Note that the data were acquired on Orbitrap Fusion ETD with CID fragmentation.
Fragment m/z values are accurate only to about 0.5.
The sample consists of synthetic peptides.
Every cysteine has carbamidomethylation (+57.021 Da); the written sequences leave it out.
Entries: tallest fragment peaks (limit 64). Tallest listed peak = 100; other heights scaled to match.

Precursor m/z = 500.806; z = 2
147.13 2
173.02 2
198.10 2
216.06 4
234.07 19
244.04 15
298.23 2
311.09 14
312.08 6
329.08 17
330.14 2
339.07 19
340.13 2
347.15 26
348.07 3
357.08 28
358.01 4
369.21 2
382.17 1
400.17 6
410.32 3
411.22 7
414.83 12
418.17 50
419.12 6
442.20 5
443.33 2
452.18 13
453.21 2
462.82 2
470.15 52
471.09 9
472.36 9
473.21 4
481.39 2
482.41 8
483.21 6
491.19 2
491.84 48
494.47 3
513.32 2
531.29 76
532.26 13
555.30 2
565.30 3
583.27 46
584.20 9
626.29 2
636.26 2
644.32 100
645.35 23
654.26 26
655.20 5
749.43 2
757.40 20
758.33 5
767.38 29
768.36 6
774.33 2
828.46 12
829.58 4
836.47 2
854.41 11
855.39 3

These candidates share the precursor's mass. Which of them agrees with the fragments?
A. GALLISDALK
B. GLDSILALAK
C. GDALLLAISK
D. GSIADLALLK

C = GDALLLAISK.

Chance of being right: 99%
Marked peaks:
mz,ion
173.02,b2
234.07,y2
244.04,b3
329.08,a4
339.07,b4-H2O
347.15,y3
357.08,b4
358.01,b4 isotope
400.17,y4-H2O
414.83,y8++
418.17,y4
419.12,y4 isotope
442.20,a5
452.18,b5-H2O
453.21,b5-H2O isotope
470.15,b5
471.09,b5 isotope
472.36,y9++
491.84,parent-H2O++
531.29,y5
532.26,y5 isotope
555.30,a6
565.30,b6-H2O
583.27,b6
584.20,b6 isotope
636.26,b7-H2O
644.32,y6
645.35,y6 isotope
654.26,b7
655.20,b7 isotope
749.43,b8-H2O
757.40,y7
758.33,y7 isotope
767.38,b8
768.36,b8 isotope
828.46,y8
829.58,y8 isotope
854.41,b9
855.39,b9 isotope